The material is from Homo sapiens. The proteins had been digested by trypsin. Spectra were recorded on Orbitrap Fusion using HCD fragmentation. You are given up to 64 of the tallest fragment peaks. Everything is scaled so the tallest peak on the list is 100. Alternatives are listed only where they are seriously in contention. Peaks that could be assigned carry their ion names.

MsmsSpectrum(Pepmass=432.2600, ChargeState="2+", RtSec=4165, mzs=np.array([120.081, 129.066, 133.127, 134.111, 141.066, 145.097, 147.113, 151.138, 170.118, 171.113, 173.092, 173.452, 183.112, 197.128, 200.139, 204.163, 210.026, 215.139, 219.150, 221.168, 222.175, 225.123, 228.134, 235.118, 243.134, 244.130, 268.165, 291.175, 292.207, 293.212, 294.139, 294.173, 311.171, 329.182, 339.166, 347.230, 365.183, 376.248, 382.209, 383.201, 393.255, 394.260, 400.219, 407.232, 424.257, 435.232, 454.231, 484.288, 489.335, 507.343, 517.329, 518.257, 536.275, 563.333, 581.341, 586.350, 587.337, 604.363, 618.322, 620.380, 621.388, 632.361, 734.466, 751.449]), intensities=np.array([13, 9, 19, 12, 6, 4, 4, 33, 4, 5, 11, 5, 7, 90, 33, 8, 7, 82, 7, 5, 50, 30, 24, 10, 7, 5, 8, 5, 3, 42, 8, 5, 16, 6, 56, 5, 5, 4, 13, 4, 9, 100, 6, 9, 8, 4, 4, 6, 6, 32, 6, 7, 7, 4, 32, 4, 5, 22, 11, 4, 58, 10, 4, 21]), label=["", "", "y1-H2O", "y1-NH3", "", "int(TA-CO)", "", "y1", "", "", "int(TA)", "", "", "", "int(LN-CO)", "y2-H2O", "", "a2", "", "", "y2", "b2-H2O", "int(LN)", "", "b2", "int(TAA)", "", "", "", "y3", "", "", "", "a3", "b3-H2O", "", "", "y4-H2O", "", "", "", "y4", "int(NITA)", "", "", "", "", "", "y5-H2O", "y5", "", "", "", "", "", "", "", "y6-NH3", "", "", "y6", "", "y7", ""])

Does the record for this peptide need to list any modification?
Yes. To report: a SILAC label on K8.

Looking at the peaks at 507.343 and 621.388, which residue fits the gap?
Observed difference: 114.045. Matching residue: asparagine (N). Residue mass: 114.043.

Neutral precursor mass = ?
With 1.00728 as the proton mass, (m/z − 1.00728) × 2 = 862.505 Da.

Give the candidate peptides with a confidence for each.
  ELNITAAK[Label:2H(4)] (secure)